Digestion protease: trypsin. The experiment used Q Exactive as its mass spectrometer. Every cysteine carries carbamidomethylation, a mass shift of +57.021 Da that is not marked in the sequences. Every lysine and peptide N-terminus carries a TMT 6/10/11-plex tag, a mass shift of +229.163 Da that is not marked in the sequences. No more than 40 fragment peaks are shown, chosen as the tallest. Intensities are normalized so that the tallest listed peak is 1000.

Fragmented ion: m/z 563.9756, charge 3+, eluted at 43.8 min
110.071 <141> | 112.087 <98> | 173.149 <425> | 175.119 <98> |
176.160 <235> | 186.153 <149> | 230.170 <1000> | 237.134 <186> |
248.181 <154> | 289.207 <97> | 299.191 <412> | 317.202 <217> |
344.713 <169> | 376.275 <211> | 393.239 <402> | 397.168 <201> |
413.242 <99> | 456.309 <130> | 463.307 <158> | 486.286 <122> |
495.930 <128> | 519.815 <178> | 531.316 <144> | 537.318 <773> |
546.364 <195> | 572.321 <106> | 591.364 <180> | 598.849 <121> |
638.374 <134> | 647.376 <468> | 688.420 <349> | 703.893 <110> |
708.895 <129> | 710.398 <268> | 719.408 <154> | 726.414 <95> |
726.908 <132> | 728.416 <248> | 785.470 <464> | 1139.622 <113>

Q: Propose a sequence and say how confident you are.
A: S[+79.9663]PGTPRPPGASK
Assignment confidence: confident, 98%
Lower-ranked matches: none

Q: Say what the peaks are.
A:
  112.09 R-NH3 immonium
  230.17 cleaved tag
  344.71 y5(2+)
  376.28 y1
  393.24 y6(2+)
  397.17 b1
  463.31 y2
  519.82 y8(2+)
  531.32 p-H3PO4(3+)
  591.36 y4
  598.85 y10(2+)
  638.37 y11-H2O(2+)
  647.38 y11(2+)
  688.42 y5
  785.47 y6

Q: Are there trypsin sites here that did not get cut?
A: No missed sites.

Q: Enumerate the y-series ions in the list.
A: y1, y2, y4, y5, y6, y8, y10 and y11.

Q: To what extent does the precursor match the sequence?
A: Using the theoretical m/z of 563.9745, one obtains an error of +2.0 ppm.

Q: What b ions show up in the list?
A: b1.